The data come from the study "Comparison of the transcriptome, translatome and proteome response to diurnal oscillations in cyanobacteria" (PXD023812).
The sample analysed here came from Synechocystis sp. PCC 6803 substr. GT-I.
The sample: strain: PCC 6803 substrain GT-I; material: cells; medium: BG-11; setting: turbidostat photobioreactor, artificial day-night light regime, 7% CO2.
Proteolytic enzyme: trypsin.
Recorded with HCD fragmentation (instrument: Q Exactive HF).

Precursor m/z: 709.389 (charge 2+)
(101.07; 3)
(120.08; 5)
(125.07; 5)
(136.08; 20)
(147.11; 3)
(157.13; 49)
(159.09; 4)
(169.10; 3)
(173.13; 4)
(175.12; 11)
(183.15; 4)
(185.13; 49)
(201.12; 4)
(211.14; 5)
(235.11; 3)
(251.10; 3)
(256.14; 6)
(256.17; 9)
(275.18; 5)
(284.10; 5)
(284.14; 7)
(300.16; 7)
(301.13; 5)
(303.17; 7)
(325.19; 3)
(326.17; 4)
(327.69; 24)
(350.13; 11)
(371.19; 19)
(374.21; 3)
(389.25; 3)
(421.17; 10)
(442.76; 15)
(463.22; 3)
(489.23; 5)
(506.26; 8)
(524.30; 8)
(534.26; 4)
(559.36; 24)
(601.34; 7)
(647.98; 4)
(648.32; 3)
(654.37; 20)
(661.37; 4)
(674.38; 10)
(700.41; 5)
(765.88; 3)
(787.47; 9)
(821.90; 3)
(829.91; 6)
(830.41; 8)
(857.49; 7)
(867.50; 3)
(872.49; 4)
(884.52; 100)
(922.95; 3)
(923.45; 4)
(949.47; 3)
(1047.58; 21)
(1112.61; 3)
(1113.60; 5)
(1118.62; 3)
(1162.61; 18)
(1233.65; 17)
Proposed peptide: ALADYPLDGLTLR
Probability: 99%
PTMs: none
Backbone bonds with an ion: 9 of 12
Protein's organism: Synechocystis sp.
Annotation:
(101.07; 3) [n/a]
(120.08; 5) [n/a]
(125.07; 5) [n/a]
(136.08; 20) [Y immonium]
(147.11; 3) [n/a]
(157.13; 49) [a2]
(159.09; 4) [n/a]
(169.10; 3) [n/a]
(173.13; 4) [n/a]
(175.12; 11) [y1]
(183.15; 4) [int PL-CO]
(185.13; 49) [b2]
(201.12; 4) [n/a]
(211.14; 5) [int PL]
(235.11; 3) [n/a]
(251.10; 3) [n/a]
(256.14; 6) [n/a]
(256.17; 9) [b3]
(275.18; 5) [n/a]
(284.10; 5) [n/a]
(284.14; 7) [n/a]
(300.16; 7) [int LAD]
(301.13; 5) [n/a]
(303.17; 7) [n/a]
(325.19; 3) [n/a]
(326.17; 4) [int PLD]
(327.69; 24) [n/a]
(350.13; 11) [int ADY]
(371.19; 19) [b4]
(374.21; 3) [int YPL]
(389.25; 3) [y3]
(421.17; 10) [n/a]
(442.76; 15) [y8++]
(463.22; 3) [int LADY]
(489.23; 5) [int DYPL]
(506.26; 8) [a5]
(524.30; 8) [y9++]
(534.26; 4) [b5]
(559.36; 24) [y5]
(601.34; 7) [n/a]
(647.98; 4) [n/a]
(648.32; 3) [n/a]
(654.37; 20) [n/a]
(661.37; 4) [n/a]
(674.38; 10) [y6]
(700.41; 5) [n/a]
(765.88; 3) [n/a]
(787.47; 9) [y7]
(821.90; 3) [n/a]
(829.91; 6) [n/a]
(830.41; 8) [n/a]
(857.49; 7) [n/a]
(867.50; 3) [y8-NH3]
(872.49; 4) [n/a]
(884.52; 100) [y8]
(922.95; 3) [n/a]
(923.45; 4) [n/a]
(949.47; 3) [n/a]
(1047.58; 21) [y9]
(1112.61; 3) [n/a]
(1113.60; 5) [n/a]
(1118.62; 3) [n/a]
(1162.61; 18) [y10]
(1233.65; 17) [y11]